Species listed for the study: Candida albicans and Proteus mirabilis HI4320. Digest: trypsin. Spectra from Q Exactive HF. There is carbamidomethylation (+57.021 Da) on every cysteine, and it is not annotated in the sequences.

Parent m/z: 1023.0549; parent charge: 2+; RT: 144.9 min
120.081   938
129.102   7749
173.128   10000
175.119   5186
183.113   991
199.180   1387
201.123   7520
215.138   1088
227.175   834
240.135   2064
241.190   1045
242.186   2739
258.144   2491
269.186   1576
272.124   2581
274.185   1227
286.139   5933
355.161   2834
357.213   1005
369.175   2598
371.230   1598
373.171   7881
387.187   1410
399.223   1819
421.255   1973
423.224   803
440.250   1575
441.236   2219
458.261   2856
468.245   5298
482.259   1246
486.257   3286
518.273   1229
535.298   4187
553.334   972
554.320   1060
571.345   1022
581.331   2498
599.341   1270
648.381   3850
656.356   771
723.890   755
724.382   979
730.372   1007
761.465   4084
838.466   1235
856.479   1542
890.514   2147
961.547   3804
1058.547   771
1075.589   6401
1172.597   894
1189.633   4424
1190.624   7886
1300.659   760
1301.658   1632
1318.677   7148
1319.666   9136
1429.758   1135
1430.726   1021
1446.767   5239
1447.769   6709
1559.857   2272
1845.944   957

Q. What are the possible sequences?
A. TVGDLLKENNAEIINFVR (0.99)

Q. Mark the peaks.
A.
| m/z | ion |
|---|---|
| 175.119 | y1 |
| 274.185 | y2 |
| 421.255 | y3 |
| 535.298 | y4 |
| 648.381 | y5 |
| 761.465 | y6 |
| 890.514 | y7 |
| 961.547 | y8 |
| 1075.589 | y9 |
| 1189.633 | y10 |
| 1318.677 | y11 |
| 1446.767 | y12 |
| 723.890 | y12 2+ |
| 1559.857 | y13 |
| 201.123 | b2 |
| 258.144 | b3 |
| 373.171 | b4 |
| 486.257 | b5 |
| 599.341 | b6 |
| 856.479 | b8 |
| 518.273 | y4-NH3 |
| 1172.597 | y10-NH3 |
| 1300.659 | y11-H2O |
| 1301.658 | y11-NH3 |
| 1429.758 | y12-NH3 |
| 183.113 | b2-H2O |
| 240.135 | b3-H2O |
| 355.161 | b4-H2O |
| 468.245 | b5-H2O |
| 581.331 | b6-H2O |
| 838.466 | b8-H2O |
| 173.128 | a2 |
| 458.261 | a5 |
| 571.345 | a6 |
| 199.180 | LL-CO internal |
| 227.175 | LL internal |
| 242.186 | LK internal |
| 272.124 | VGD internal |
| 286.139 | GDL internal |
| 371.230 | LKE internal |
| 399.223 | GDLL internal |
| 120.081 | imm. F |
| 1447.769 | y12 13C |

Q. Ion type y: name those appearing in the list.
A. y1, y2, y3, y4, y5, y6, y7, y8, y9, y10, y11, y12 and y13.

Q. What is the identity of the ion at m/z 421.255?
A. The peak at m/z 421.255 is assigned to y3, which represents the last 3 residues (FVR), charge 1+.

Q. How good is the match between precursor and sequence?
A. The mass error is 0.0 ppm, as the calculated m/z is 1023.0549.